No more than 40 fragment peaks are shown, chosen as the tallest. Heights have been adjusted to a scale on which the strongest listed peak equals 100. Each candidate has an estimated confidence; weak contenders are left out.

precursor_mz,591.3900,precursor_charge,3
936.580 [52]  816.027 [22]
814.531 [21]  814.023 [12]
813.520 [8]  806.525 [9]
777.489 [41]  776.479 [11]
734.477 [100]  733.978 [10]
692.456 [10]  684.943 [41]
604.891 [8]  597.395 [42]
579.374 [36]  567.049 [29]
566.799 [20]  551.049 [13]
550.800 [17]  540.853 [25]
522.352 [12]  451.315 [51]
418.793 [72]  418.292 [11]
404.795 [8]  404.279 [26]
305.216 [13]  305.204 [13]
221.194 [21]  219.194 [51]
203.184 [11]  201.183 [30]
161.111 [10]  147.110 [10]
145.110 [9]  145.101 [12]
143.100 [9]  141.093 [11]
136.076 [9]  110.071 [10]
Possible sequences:
1. [+304.2054]-VK[+304.2054]PFIGAK[+304.2054] (99%)
Mods: an iTRAQ 8-plex tag on the N-terminus, an iTRAQ 8-plex tag on K2 and an iTRAQ 8-plex tag on K8 | Elemental formula: C63[13C]21H142N19[15N]3O18 | Bonds covered: 6 of 7 | Observed mass: 1771.148 Da | Residues whose order the peaks leave open: P3-F4
Identified fragments: y1 (451.32); y2 (522.35); y3 (579.37); y4 (692.46); y6 (936.58); y7++ (684.94); b1 (404.28); b2++ (418.79); b4++ (540.85); b5++ (597.40); intact tag (305.22)

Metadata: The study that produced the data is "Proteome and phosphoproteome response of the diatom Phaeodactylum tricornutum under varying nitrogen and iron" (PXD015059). In terms of species, the sample is from Phaeodactylum tricornutum. Recorded for this sample: material: cells; fraction: fraction 2. MS used: LTQ Orbitrap Velos.